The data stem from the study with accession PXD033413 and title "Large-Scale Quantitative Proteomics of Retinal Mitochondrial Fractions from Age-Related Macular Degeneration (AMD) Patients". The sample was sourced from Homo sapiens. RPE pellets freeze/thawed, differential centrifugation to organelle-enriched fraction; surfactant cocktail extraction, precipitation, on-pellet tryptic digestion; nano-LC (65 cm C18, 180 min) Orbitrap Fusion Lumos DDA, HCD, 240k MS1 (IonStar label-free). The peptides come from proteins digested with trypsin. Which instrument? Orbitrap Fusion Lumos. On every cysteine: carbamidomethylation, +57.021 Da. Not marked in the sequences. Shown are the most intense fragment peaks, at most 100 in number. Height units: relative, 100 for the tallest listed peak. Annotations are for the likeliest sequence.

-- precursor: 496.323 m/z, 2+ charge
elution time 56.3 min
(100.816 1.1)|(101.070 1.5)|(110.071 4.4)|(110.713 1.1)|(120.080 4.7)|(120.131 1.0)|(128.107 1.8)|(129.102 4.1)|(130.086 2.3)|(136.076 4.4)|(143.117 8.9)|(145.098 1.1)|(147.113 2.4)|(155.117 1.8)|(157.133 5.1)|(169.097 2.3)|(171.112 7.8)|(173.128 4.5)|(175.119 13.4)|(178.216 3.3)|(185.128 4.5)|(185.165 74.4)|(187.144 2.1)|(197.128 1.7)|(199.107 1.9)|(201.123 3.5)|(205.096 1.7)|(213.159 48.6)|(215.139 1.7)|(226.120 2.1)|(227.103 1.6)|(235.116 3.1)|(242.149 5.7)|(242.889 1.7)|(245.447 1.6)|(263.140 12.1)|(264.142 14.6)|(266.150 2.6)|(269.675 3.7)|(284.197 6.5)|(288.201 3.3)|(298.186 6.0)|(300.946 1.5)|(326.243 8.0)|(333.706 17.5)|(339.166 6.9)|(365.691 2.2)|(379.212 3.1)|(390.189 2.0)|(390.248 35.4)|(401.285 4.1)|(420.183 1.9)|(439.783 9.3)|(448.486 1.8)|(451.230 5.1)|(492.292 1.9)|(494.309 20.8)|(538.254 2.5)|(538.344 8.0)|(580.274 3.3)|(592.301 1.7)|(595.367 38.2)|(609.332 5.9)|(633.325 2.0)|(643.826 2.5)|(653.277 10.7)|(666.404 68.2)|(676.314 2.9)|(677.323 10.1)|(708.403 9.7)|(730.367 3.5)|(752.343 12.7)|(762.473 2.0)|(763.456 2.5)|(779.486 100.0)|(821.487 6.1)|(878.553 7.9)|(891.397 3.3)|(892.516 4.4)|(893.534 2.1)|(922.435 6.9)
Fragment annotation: 175.119 is y1 +R | 288.201 is y2 +L | 401.285 is y3 +L | 538.344 is y4 +H | 269.675 is y4++ | 595.367 is y5 +G | 298.186 is y5++ | 666.404 is y6 +A | 333.706 is y6++ | 779.486 is y7 +I | 390.248 is y7++ | 878.553 is y8 +V | 439.783 is y8++ | 213.159 is b2 +LV | 326.243 is b3 +I | 185.165 is a2 | 157.133 is int(IA-CO) | 185.128 is int(IA) | 242.149 is int(IAG) | 284.197 is int(VIA) | 110.071 is imm(H)
First choice: LVIAGHLLR
Certainty: confident, 99%
Alternative assignments: -
Molecular formula: C46H82N14O10
Theoretical neutral mass: 990.6338 Da
Intensity explained: 66%
Cleavages seen: 8 of 8